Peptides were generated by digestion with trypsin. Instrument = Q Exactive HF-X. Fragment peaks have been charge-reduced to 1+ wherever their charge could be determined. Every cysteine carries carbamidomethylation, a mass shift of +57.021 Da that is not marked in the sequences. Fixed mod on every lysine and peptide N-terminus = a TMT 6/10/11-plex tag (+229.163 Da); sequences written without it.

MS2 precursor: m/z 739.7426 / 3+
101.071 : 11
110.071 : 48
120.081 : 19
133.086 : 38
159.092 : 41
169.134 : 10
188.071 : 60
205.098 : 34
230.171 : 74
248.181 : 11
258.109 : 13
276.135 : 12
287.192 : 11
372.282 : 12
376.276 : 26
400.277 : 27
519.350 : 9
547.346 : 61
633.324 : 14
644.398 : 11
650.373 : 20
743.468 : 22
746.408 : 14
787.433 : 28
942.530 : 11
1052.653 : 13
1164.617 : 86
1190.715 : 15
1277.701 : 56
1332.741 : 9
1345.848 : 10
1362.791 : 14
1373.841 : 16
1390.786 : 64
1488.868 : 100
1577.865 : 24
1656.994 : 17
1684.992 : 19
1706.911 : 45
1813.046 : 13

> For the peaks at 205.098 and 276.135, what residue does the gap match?
The gap amounts to 71.037; the matching residue is alanine (A) at residue mass 71.037.

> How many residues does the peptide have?
15 residues.

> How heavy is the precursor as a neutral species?
(m/z − 1.00728) × 3 = 2216.206 Da.

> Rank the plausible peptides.
GIFPVLCKDPVQEAW
Confidence: high, 99%
Could also be: none found

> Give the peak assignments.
[(205.098, "y1+"), (276.135, "y2+"), (287.192, "b1+"), (400.277, "b2+"), (547.346, "b3+"), (644.398, "b4+"), (743.468, "b5+"), (1373.841, "b8+"), (1488.868, "b9+"), (1684.992, "b11+"), (1813.046, "b12+"), (372.282, "a2+"), (519.350, "a3+"), (1345.848, "a8+"), (1656.994, "a11+"), (633.324, "int(CKD)"), (746.408, "int(LCKD)"), (942.530, "int(PVLCKD)"), (101.071, "Imm-Q"), (120.081, "Imm-F"), (159.092, "Imm-W"), (230.171, "tag ion")]